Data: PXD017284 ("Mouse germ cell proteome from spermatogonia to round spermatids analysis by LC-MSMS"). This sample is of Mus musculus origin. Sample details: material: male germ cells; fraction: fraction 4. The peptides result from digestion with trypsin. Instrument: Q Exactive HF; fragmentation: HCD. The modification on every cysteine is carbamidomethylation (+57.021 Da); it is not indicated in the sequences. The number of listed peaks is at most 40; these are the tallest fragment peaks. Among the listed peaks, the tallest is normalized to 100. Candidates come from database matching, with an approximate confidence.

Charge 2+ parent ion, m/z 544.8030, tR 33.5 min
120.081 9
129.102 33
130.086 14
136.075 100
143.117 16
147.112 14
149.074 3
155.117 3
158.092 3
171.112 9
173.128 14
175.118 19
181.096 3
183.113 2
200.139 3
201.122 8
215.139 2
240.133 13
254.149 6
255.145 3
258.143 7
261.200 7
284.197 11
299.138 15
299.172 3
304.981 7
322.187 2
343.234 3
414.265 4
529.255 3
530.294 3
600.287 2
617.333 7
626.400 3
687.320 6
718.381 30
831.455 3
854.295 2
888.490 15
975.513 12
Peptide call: LSGITSNIQR (near certain, 99%)
Modified residues: none | Error: -6.5 ppm | Share of listed intensity explained: 32% | From protein: Rho GTPase-activating protein 31 (Arhgap31, A6X8Z5) | Location: 57-66 | Species: Mus musculus
Peak labels: 158.092 y1-NH3, 173.128 a2, 175.118 y1, 183.113 b2-H2O, 201.122 b2, 240.133 b3-H2O, 258.143 b3, 617.333 y5, 718.381 y6, 831.455 y7, 888.490 y8, 975.513 y9